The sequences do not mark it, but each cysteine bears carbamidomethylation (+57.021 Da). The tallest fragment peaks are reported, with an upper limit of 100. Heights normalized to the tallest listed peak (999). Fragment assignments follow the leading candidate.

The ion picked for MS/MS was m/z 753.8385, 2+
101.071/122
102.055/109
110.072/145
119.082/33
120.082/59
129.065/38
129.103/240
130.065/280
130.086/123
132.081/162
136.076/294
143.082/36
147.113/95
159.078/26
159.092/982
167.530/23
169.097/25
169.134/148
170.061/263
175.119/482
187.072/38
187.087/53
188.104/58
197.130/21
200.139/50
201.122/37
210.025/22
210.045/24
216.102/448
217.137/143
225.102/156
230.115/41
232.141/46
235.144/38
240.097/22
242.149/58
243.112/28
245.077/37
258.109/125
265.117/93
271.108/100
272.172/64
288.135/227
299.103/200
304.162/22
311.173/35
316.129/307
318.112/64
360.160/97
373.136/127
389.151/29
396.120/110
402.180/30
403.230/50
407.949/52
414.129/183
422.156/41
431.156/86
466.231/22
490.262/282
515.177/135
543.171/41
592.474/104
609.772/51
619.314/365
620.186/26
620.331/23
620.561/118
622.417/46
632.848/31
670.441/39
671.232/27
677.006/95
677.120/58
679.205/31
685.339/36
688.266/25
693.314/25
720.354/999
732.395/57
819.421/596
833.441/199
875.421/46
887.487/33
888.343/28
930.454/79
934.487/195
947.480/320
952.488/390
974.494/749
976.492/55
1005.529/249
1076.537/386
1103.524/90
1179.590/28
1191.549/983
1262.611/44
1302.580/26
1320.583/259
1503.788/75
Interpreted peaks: y1 at 175.12, y2 at 304.16, y3 at 403.23, y4 at 490.26, y6 at 720.35, y7 at 819.42, y8 at 947.48, y10 at 1191.55, y11 at 1320.58, b2 at 316.13, b3 at 431.16, y8-NH3 at 930.45, y11-H2O at 1302.58, b5-NH3 at 671.23, a2 at 288.14, int VT at 201.12, int EQ-CO at 230.12, int EQ-H2O at 240.10, int ED at 245.08, int EQ at 258.11, int DEQ at 373.14, immonium Q at 101.07, immonium E at 102.06, immonium W at 159.09
Likeliest peptide: WEDEQVTESVER, 0.99
Molecular formula: C63H95N17O26; Calculated monoisotopic mass: 1505.6634 Da; Precursor mass error: -0.6 ppm; Explained intensity: 44%; Bond coverage: 10 of 11; From protein: Pescadillo homolog (Tb09.211.0180, Q38EE3); Organism: Trypanosoma brucei; Measured neutral mass: 1505.662 Da; Residues whose order the peaks leave open: T7-E8

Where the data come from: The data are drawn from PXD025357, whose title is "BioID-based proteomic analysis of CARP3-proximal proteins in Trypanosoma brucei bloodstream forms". In terms of species, the sample is from Trypanosoma brucei. Recorded for this sample: material: cells; time: bloodstream form. The proteins were cleaved with trypsin. These spectra were measured on Q Exactive. The software merged each recognised isotope cluster into one peak at charge 1.